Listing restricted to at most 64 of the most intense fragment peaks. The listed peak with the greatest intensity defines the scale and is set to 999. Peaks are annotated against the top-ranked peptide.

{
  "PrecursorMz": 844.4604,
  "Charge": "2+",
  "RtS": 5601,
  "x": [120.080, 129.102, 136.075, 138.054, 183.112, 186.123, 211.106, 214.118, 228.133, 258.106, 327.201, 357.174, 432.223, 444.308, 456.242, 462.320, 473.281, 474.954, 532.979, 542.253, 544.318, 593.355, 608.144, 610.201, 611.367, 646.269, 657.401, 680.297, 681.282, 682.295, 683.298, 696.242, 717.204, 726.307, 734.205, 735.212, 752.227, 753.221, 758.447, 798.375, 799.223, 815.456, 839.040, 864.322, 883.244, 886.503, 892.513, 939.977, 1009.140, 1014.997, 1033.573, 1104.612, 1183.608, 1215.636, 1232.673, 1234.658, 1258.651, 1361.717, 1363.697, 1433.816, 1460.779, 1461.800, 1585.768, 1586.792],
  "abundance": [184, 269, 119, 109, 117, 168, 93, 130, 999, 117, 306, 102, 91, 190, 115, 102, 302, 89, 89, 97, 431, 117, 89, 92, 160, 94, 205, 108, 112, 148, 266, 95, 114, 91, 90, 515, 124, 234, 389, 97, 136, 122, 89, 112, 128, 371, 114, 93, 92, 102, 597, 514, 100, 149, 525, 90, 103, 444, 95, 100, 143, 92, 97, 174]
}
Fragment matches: Imm-F 120.080, internal-NV-CO 186.123, b2-NH3 211.106, internal-NV 214.118, b2 228.133, internal-EQ 258.106, b3 327.201, internal-VEQ 357.174, b4 456.242, y4 473.281, y5 544.318, y6 657.401, y7 758.447, y8 886.503, y9 1033.573, y10 1104.612, b11 1215.636, y11 1232.673, y12 1361.717, y13 1460.779
Peptide: INVEQAFQTIARNAL
Certainty: 99%
Alternative assignments: none
PTMs: none; Chemical formula: C74H122N22O23; Precursor mass error: +0.5 ppm; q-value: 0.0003

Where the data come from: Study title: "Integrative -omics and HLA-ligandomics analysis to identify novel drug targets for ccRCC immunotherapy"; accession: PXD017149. In terms of species, the sample is from Homo sapiens. Sample conditions: material: tumor tissue; clinical group: clear cell renal cell carcinoma; extract: HLA class II peptides (Tü39 and L243 immunoprecipitation). The workflow contained no protease digestion step. Mass spectrometer LTQ Orbitrap, fragmentation HCD.